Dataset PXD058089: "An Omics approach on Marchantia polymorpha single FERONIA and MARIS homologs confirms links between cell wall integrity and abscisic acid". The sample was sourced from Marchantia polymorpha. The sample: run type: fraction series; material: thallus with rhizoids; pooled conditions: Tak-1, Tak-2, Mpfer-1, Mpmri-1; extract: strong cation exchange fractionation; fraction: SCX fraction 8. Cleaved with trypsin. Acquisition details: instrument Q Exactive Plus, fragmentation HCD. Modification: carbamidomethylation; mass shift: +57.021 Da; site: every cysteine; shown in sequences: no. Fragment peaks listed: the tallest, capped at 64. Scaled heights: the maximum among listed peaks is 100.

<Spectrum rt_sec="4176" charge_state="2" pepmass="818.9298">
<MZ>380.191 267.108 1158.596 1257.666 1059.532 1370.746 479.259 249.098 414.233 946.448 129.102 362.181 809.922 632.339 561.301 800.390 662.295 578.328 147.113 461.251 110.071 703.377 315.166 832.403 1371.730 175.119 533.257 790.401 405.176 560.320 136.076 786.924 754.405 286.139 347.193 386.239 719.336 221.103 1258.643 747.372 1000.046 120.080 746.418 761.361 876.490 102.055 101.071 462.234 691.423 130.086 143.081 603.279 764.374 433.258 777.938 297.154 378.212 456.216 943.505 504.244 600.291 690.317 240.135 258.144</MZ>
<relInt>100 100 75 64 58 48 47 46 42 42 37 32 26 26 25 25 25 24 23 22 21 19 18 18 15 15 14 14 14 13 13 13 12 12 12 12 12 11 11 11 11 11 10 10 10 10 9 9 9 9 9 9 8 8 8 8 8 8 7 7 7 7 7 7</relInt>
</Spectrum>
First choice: EHLVVLNAVEGEAEK, confident, 99%
Modified residues: none
Formula: C71H117N19O25
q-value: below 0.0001
Observed mass: 1635.845 Da
Peak assignments: 147.113 (y1), 347.193 (y3), 533.257 (y5), 662.295 (y6), 761.361 (y7), 832.403 (y8), 946.448 (y9), 1059.532 (y10), 1158.596 (y11), 1257.666 (y12), 1370.746 (y13), 754.405 (y14++), 267.108 (b2), 380.191 (b3), 479.259 (b4), 578.328 (b5), 876.490 (b8), 129.102 (y1-H2O), 130.086 (y1-NH3), 258.144 (y2-H2O), 249.098 (b2-H2O), 362.181 (b3-H2O), 461.251 (b4-H2O), 560.320 (b5-H2O), 102.055 (a1), 809.922 (precursor-H2O++), 286.139 (int VEG), 110.071 (imm(H))